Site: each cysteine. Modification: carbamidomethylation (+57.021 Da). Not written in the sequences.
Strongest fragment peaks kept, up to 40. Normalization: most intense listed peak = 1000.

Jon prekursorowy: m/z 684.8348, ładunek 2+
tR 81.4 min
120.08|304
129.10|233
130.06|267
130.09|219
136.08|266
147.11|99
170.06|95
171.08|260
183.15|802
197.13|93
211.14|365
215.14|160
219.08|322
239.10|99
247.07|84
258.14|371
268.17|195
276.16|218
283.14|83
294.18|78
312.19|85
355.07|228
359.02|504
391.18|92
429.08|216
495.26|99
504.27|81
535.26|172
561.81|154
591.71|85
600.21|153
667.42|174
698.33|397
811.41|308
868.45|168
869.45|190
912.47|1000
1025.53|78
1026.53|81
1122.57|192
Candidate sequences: {"DMPITIYQMTR": 0.99}
Mods: none; Calculated monoisotopic mass: 1367.6577 Da; Bonds covered: 6 of 10; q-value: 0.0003; Protein match: Probable proline--tRNA ligase, mitochondrial (AIM10, P39965); Taxon: Saccharomyces cerevisiae; Neutral mass: 1367.655 Da
Labelled peaks: y4 at 535.26, y5 at 698.33, y6 at 811.41, y7 at 912.47, y8 at 1025.53, y9++ at 561.81, b2 at 247.07, y8-H2O++ at 504.27, a2 at 219.08, internal PIT-H2O at 294.18, internal PIT at 312.19, imm(Y) at 136.08, y8 M+1 at 1026.53

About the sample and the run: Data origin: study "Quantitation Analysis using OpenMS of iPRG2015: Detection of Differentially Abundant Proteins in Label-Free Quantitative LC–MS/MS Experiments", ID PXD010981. The sample originates from Saccharomyces cerevisiae. Experimental condition: strain: S288c (ATCC 204508); material: tryptic digest of whole cells with spiked-in protein digests; spike-in mixture: sample 1. Enzymatic digestion was performed using trypsin. Instrument: Q Exactive, HCD.